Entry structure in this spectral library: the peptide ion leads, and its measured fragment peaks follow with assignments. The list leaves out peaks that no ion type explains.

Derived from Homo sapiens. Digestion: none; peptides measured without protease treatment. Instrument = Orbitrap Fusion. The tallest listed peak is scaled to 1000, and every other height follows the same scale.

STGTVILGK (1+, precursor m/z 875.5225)
* 428.215(1000) b5-18
* 317.219(617) y3
* 329.146(566) b4-18
* 446.225(389) b5
* 430.303(350) y4
* 347.156(323) b4
* 541.300(316) b6-18
* 204.134(236) y2
* 559.309(209) b6
* 531.313(197) a6
* 418.231(82) a5
* 672.393(67) b7
* 654.380(66) b7-18
Assignment confidence: very high, 99%

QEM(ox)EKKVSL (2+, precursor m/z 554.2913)
* 219.134(1000) y2
* 545.778(739) precursor-17^2+
* 545.285(484) precursor-18^2+
* 388.118(415) b3-17
* 132.102(313) y1
* 772.367(292) b6-18
* 240.098(238) b2-18
* 436.715(236) b7-17^2+
* 574.392(233) y5
* 230.114(230) a2
* 446.298(227) y4
* 773.357(179) b6-17
* 187.108(161) int. VS
* 644.269(139) b5-18
* 516.178(138) b4-18
* 201.124(126) y2-18
* 258.109(124) b2
* 703.433(121) y6
* 241.082(120) b2-17
Assignment confidence: very high, 99%

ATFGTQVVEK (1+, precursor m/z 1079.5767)
* 588.278(1000) b6-18
* 687.347(973) b7-18
* 474.293(594) y4
* 460.220(561) b5-18
* 606.289(528) b6
* 705.357(514) b7
* 375.224(407) y3
* 230.114(354) int. TQ
* 434.204(337) int. FGTQ
* 386.204(335) int. GTQV
* 287.135(331) int. GTQ
* 760.422(291) y7
* 276.155(261) y2
* 907.490(256) y8
* 258.145(251) y2-18
* 269.125(245) int. GTQ-18
* 306.146(239) int. TFG
* 478.230(239) b5
* 1061.569(235) precursor-18
* 585.325(233) y5-17
* 377.182(214) b4
* 602.352(214) y5
* 288.135(208) int. TFG-18
* 786.417(201) b8-18
* 329.182(192) int. TQV
* 703.401(172) y6
Assignment confidence: very high, 99%

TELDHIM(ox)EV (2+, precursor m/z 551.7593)
* 203.103(1000) a2
* 366.177(725) int. LDH
* 231.098(528) b2
* 872.419(393) y7
* 596.269(368) b5
* 229.119(332) y2-18
* 709.353(332) b6
* 626.297(313) y5-18
* 479.262(294) int. LDHI
* 856.388(282) b7
* 808.421(272) y7-64
* 568.273(209) a5
* 691.342(200) b6-18
* 110.071(149) immonium H
* 792.389(144) b7-64
* 580.310(136) y5-64
* 985.431(123) b8
* 644.309(121) y5
* 253.094(121) int. DH
* 118.086(116) y1
* 578.257(115) b5-18
* 759.335(113) y6
* 102.055(104) immonium E
* 513.213(97) int. DHIM(ox)
* 854.411(95) y7-18
* 681.358(94) a6
* 695.337(91) y6-64
Assignment confidence: very high, 99%

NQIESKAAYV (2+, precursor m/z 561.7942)
* 136.076(1000) immonium Y
* 243.109(924) b2
* 226.083(662) b2-17
* 281.149(322) y2
* 767.393(313) y7
* 356.193(233) b3
* 638.352(213) y6
* 880.477(183) y8
* 118.086(171) y1
* 771.401(152) b7
* 416.214(149) int. ESKA
* 189.087(137) int. ES-28
* 217.082(122) int. ES
* 842.435(113) b8
* 749.380(108) y7-18
* 243.134(94) int. IE
* 434.240(87) int. KAAY
Assignment confidence: very high, 99%

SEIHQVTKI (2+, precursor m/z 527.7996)
* 595.283(1000) b5
* 694.352(638) b6
* 110.071(633) immonium H
* 725.431(558) y6
* 217.082(556) b2
* 467.225(522) b4
* 795.399(424) b7
* 777.390(413) b7-18
* 189.087(398) a2
* 266.125(326) int. HQ
* 230.151(309) int. TK
* 260.197(298) y2
* 363.220(252) y6^2+
* 379.209(252) int. IHQ
* 439.233(202) a4
* 419.761(178) y7^2+
* 588.372(170) y5
* 365.194(158) int. HQV
* 767.403(157) a7
* 361.245(151) y3
* 251.150(144) int. IH
* 707.420(142) y6-18
* 666.357(132) a6
Assignment confidence: very high, 99%